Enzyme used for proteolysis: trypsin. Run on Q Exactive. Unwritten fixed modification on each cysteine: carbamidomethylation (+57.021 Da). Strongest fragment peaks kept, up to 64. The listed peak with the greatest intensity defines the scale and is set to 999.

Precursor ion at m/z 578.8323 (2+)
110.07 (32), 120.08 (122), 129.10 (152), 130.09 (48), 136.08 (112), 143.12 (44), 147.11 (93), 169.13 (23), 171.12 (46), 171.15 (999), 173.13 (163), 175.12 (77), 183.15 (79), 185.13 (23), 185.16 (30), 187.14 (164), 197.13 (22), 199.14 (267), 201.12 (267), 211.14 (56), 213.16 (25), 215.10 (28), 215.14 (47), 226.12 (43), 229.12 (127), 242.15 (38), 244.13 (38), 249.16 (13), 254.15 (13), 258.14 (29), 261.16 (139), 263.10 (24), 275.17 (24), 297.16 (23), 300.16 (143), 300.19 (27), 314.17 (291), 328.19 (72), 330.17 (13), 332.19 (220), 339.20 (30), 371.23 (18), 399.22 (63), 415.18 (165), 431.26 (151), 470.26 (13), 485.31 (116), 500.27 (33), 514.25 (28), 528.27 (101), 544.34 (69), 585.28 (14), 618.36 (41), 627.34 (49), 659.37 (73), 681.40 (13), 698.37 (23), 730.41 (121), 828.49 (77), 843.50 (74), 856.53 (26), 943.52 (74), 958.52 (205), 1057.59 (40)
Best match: VVDLADIVANK
Chance of being right: 50%
Alternatives: VVDLADLVANK - 50%
Leucine and isoleucine cannot be told apart here.
Ion assignments, assuming the first:
147.11 → y1 +K
261.16 → y2 +N
332.19 → y3 +A
431.26 → y4 +V
544.34 → y5 +I
659.37 → y6 +D
730.41 → y7 +A
843.50 → y8 +L
958.52 → y9 +D
1057.59 → y10 +V
199.14 → b2 +VV
314.17 → b3 +D
129.10 → y1-H2O
130.09 → y1-NH3
244.13 → y2-NH3
171.15 → a2
185.13 → LA internal
185.16 → IV-CO internal
201.12 → DL-CO internal
213.16 → IV internal
215.10 → VD internal
229.12 → DL internal
300.16 → DLA internal
328.19 → VDL internal
415.18 → DLAD internal